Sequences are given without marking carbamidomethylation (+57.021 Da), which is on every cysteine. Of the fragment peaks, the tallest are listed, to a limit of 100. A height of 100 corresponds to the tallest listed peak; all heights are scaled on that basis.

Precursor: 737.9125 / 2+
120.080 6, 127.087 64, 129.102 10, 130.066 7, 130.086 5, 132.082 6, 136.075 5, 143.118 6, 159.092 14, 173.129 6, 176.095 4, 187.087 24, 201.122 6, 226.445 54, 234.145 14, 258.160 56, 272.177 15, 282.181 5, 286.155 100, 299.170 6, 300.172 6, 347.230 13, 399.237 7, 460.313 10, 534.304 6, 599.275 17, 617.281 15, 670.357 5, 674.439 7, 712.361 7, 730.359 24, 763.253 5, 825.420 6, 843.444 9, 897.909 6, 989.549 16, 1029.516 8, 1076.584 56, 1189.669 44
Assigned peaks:
129.10,y1-H2O
130.09,y1-NH3
159.09,imm(W)
173.13,int(IS-CO)
201.12,int(IS)
234.15,y2
258.16,a2
272.18,int(WI-CO)
286.16,b2
300.17,int(WI)
347.23,y3
399.24,b3
460.31,y4
674.44,y6
989.55,y9
1076.58,y10
1189.67,y11
Likeliest peptide: VWISGEETLIISK
Match probability: 0.99
Next best: none close
Elemental formula: C68H111N15O21; Theoretical neutral mass: 1473.8079 Da; Precursor error: +1.7 ppm; Intensity explained: 56%; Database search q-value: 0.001; Protein match: Aromatase (CYP19A1, P11511); Organism: Homo sapiens; Measured neutral mass: 1473.810 Da; Residues the ladder does not order: V1-W2, G5-E7, T8-L9, S12-K13

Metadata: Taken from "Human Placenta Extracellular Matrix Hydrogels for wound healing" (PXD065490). The biological material was derived from Homo sapiens. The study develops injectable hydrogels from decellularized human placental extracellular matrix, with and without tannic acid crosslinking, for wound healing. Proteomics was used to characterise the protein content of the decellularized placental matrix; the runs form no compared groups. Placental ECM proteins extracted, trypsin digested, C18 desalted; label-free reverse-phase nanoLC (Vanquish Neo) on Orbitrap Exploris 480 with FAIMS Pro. Sample details: material: decellularized placental extracellular matrix. The protein sample was treated with trypsin for digestion. These spectra were measured on Orbitrap Exploris 480.